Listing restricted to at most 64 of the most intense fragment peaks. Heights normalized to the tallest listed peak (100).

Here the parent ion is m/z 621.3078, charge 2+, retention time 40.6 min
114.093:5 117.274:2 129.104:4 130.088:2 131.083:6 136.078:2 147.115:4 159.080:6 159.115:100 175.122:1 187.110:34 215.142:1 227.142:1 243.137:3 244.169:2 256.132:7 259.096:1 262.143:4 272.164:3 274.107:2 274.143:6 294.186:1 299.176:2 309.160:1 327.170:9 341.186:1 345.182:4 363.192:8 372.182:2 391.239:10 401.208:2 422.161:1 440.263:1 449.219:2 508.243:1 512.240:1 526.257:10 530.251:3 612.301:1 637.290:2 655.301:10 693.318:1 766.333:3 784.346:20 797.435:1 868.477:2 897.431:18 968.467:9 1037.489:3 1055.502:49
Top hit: SVSALEEYTDK, probability 99%
Precursor error: +15.1 ppm | Matched intensity: 90% | Source protein: dextransucrase (KIJ07_01180, A0ABS7V231) | Location: 1836-1846 | Taxon: Leuconostoc gelidum | Neutral mass: 1240.601 Da
Fragment assignments:
  129.104 y(1)-18
  130.088 y(1)-17
  131.083 SA-28 internal
  136.078 imm(Y)
  147.115 y(1)
  159.080 SA internal
  159.115 a(2)
  187.110 b(2)
  215.142 LE-28 internal
  243.137 LE internal
  256.132 b(3)-18
  259.096 EE internal
  262.143 y(2)
  272.164 SAL internal
  274.143 b(3)
  327.170 b(4)-18
  345.182 b(4)
  363.192 y(3)
  372.182 LEE internal
  401.208 SALE internal
  422.161 EEY internal
  449.219 y(7)(2+)
  508.243 y(4)-18
  526.257 y(4)
  612.301 parent-18(2+)
  637.290 y(5)-18
  655.301 y(5)
  766.333 y(6)-18
  784.346 y(6)
  897.431 y(7)
  968.467 y(8)
  1037.489 y(9)-18
  1055.502 y(9)

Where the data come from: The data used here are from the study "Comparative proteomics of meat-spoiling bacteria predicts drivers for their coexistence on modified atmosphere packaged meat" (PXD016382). Conditions of this sample: material: bacterial cells; medium: meat simulation medium; time: exponential growth phase. Digested with trypsin. Acquisition details: instrument Q Exactive HF-X, fragmentation HCD.